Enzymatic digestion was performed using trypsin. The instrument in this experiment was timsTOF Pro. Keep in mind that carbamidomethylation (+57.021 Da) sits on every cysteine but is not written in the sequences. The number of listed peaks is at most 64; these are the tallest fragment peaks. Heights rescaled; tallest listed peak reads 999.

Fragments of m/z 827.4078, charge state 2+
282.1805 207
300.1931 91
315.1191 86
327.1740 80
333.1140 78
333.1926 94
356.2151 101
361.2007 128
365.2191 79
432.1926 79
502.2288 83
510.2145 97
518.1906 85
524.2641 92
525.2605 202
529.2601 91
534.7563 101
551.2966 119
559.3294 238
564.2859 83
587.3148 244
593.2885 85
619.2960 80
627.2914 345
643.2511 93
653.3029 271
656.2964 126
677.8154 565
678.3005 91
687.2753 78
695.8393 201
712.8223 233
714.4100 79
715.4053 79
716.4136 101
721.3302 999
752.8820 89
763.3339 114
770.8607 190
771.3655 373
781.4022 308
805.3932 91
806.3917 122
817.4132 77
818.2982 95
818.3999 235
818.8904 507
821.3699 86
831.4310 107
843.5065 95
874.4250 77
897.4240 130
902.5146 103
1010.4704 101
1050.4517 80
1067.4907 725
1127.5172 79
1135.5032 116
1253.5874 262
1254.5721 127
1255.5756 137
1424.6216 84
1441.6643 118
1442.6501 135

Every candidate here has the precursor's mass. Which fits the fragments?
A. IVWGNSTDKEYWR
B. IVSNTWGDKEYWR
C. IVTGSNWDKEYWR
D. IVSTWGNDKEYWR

(D)
The number of matched b and y ions is 8 for A, 9 for B, 7 for C and 14 for D.

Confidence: 0.99
Peak annotations: [(361.2007, "y2"), (524.2641, "y3"), (653.3029, "y4"), (781.4022, "y5"), (1010.4704, "y7"), (1067.4907, "y8"), (1253.5874, "y9"), (627.2914, "y9^2"), (677.8154, "y10^2"), (1441.6643, "y11"), (721.3302, "y11^2"), (770.8607, "y12^2"), (300.1931, "b3"), (587.3148, "b5"), (1050.4517, "y8-NH3"), (1424.6216, "y11-NH3"), (712.8223, "y11-NH3^2"), (282.1805, "b3-H2O"), (559.3294, "a5"), (818.3999, "p-H2O^2"), (818.8904, "p-NH3^2"), (432.1926, "internal-STWG")]